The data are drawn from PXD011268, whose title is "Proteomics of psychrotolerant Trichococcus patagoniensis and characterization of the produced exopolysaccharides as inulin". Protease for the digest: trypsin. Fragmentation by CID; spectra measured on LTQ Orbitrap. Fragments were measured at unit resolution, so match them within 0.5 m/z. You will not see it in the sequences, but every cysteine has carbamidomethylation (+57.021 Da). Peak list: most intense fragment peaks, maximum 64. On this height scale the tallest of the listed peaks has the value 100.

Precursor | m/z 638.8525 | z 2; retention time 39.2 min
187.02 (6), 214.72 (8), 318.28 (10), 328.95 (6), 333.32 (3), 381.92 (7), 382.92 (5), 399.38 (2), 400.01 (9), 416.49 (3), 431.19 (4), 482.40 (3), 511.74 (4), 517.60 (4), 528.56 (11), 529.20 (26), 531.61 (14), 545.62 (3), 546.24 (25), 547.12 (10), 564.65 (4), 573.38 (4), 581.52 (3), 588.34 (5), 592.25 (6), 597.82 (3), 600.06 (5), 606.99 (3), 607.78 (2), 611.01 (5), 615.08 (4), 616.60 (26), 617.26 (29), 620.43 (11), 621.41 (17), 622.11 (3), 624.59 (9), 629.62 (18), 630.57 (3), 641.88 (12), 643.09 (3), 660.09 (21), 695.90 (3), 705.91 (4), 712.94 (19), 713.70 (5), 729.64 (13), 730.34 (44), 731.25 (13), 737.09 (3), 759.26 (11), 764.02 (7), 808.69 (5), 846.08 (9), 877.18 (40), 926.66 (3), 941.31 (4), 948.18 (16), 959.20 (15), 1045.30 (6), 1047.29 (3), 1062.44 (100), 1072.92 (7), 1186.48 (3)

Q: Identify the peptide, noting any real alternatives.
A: TINAFLADINGK, probability 99%

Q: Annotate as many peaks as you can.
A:
y3 +NGK: 318.28
y4 +I: 431.19
y5 +D: 546.24
y6 +A: 617.26
y7 +L: 730.34
y8 +F: 877.18
y9 +A: 948.18
y10 +N: 1062.44
y10++: 531.61
y11++ +I: 588.34
b2 +TI: 214.72
b3 +N: 328.95
b4 +A: 400.01
b6 +FL: 660.09
b8 +AD: 846.08
b9 +I: 959.20
y6-NH3: 600.06
b4-H2O: 381.92
b9-H2O: 941.31
b5-H2O or y5-NH3: 529.20
p-H2O++: 629.62

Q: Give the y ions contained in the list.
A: y3, y4, y5, y6, y7, y8, y9, y10 and y11.